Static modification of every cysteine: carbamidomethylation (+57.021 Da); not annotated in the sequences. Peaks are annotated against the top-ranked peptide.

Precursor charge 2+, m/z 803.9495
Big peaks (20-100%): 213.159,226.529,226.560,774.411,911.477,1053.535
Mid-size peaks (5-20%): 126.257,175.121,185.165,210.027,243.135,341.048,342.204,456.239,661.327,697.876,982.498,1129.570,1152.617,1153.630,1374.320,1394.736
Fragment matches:
  175.121 y1 +R
  661.327 y6
  774.411 y7 +L
  911.477 y8 +H
  456.239 y8^2
  982.498 y9 +A
  1053.535 y10 +A
  1152.617 y11 +V
  1394.736 y13 +LE
  697.876 y13^2
  213.159 b2 +LV
  185.165 a2
  243.135 internal LE
  342.204 internal VLE
  1153.630 y11 isotope
Sequence: LVLEVAAHLGENSVR 0.99
Modified residues: none
Molecular formula: C70H119N21O22
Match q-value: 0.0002
From protein: ATP synthase subunit beta (FOMPIDRAFT_159522, S8FSB8)
Precursor neutral mass: 1605.884 Da
Order taken from the database: L1-V2, L3-E4, G10-V14

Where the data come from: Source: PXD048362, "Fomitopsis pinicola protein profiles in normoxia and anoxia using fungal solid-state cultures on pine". The biological material was derived from Fomitopsis pinicola. Proteolysis: trypsin. The mass spectrometer used for acquisition was Orbitrap Exploris 480.